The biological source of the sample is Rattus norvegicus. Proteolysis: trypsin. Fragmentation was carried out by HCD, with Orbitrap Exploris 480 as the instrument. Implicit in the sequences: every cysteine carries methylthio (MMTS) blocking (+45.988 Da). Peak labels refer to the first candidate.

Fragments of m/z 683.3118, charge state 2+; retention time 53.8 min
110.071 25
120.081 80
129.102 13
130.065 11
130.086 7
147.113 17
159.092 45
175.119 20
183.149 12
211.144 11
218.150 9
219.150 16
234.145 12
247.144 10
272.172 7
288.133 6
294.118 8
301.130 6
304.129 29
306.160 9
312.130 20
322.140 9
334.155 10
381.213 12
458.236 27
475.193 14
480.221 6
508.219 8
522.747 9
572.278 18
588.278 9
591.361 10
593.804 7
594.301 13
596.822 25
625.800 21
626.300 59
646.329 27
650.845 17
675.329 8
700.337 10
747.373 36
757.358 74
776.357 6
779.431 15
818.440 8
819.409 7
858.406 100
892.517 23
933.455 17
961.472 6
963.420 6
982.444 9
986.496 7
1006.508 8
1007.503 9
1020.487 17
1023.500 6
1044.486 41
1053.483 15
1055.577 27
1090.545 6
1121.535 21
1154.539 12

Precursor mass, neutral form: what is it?
The neutral mass is 1364.609 Da, from (m/z − 1.00728) × 2.

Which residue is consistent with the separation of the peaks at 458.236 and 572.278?
Gap: 114.042 | Match: asparagine (N) | Residue mass: 114.043

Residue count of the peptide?
Number of residues: 12.

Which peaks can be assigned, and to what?
- 120.081: immonium F
- 159.092: immonium W
- 175.119: y1
- 288.133: int(WT)
- 304.129: b3-H2O
- 306.160: int(FW-CO)
- 322.140: b3
- 334.155: int(FW)
- 458.236: y4
- 480.221: a4
- 508.219: b4
- 522.747: y9++
- 572.278: y5
- 700.337: y6
- 757.358: y7
- 858.406: y8
- 1044.486: y9

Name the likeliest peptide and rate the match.
SSFWTGQNPADR (prob. 0.99)